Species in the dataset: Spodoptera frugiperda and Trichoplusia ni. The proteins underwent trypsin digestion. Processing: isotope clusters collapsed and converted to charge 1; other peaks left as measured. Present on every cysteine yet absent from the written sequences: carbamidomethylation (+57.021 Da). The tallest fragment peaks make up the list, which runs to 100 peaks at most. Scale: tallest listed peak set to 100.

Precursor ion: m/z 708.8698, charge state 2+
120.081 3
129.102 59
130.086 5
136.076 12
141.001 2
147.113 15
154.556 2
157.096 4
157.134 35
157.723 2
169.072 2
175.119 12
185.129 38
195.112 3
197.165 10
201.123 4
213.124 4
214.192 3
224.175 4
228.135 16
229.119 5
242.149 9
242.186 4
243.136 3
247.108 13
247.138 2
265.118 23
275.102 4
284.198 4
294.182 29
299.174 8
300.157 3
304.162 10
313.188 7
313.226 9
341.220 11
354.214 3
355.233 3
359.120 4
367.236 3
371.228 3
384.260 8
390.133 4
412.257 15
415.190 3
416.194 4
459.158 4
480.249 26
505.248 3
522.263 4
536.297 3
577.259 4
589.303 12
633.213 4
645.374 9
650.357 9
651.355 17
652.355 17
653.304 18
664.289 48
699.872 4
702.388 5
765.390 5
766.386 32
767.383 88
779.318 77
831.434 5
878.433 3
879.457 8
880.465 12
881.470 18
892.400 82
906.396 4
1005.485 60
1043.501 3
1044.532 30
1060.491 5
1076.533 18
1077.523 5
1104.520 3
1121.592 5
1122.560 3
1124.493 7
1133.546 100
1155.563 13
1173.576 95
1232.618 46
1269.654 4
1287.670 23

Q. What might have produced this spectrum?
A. AIVGALLDSSGEER, high, 99%

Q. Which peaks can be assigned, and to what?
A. 129.102 [internal VG-28], 157.096 [internal VG], 157.134 [a2], 175.119 [y1], 185.129 [b2], 201.123 [internal LD-28], 228.135 [internal VGA], 229.119 [internal LD], 242.149 [internal GAL], 284.198 [b3], 304.162 [y2], 313.226 [a4], 341.220 [b4], 355.233 [internal GALL], 384.260 [a5], 412.257 [b5], 415.190 [y3-18], 577.259 [y5], 664.289 [y6], 699.872 [precursor-18^2+], 779.318 [y7], 892.400 [y8], 1005.485 [y9], 1076.533 [y10], 1133.546 [y11], 1232.618 [y12]

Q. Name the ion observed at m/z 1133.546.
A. You are looking at y11 at m/z 1133.546, which corresponds to the last 11 residues (GALLDSSGEER), charge 1+.

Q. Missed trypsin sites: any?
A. Missed cleavages: none.

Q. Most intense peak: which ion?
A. That's y11 at m/z 1133.546, in other words the last 11 residues (GALLDSSGEER), charge 1+.